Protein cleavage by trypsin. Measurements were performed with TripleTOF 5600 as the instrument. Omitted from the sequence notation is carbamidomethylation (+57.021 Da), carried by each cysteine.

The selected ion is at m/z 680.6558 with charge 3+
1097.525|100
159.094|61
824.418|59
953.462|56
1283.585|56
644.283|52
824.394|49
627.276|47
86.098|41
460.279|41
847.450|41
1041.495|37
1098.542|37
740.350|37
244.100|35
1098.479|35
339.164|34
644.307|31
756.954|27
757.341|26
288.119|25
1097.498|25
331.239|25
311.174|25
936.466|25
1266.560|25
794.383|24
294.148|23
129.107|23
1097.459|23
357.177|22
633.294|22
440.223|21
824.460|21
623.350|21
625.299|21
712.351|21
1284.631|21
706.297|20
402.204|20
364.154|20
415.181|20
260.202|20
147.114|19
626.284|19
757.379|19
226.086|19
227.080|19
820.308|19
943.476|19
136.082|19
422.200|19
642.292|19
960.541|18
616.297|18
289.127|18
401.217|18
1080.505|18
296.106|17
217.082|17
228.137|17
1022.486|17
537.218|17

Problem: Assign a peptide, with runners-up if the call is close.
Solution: {"ENITDAIWGSESNYEAIK": "confident"}

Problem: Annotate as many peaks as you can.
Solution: L/I immonium (86.098) | y1+ (147.114) | W immonium (159.094) | TD internal (217.082) | b2-H2O+ (226.086) | NI internal (228.137) | y2+ (260.202) | TDA internal (288.119) | y3+ (331.239) | b3-H2O+ (339.164) | b3+ (357.177) | YEA internal (364.154) | b4-H2O+ (440.223) | y4+ (460.279) | a6+ (616.297) | y5+ (623.350) | b6-H2O+ (626.284) | y11-H2O++ (633.294) | y11++ (642.292) | b6+ (644.283) | b7-NH3+ (740.350) | b7+ (757.379) | y7+ (824.418) | y8+ (953.462) | y9-H2O+ (1022.486) | y10-NH3+ (1080.505) | y10+ (1097.498) | y11-NH3+ (1266.560) | y11+ (1283.585)

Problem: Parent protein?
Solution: Nuclear pore complex protein Nup133 (NUP133, Q8WUM0), residues 318 to 335.